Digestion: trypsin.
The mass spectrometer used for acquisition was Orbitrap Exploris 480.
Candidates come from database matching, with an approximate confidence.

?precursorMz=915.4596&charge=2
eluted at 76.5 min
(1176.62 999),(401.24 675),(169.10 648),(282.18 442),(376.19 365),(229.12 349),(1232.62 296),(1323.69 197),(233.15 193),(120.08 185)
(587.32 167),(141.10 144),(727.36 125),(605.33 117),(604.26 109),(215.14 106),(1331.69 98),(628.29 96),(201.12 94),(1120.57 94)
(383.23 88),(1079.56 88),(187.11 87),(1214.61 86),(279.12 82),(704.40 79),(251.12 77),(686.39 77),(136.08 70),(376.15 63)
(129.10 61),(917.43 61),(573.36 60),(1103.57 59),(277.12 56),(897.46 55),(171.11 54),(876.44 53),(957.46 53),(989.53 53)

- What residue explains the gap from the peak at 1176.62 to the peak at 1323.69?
  Gap: 147.07 | Match: phenylalanine (F) | Residue mass: 147.07

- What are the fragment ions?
  573.36 y5 | 401.24 y7^2 | 1079.56 y9 | 1176.62 y10 | 1323.69 y11 | 229.12 b2 | 376.19 b3 | 129.10 y1-H2O | 201.12 a2 | 251.12 internal FM-CO | 277.12 internal EF | 279.12 internal FM | 376.15 internal PYD | 604.26 internal PYDLD | 120.08 immonium F | 136.08 immonium Y

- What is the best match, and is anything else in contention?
  VEFMFPYDLDLAELK, secure, 99%

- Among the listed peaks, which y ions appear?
  y5, y7, y9, y10 and y11.

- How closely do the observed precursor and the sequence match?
  That is an error of +4.9 ppm, since the calculated m/z is 915.4551.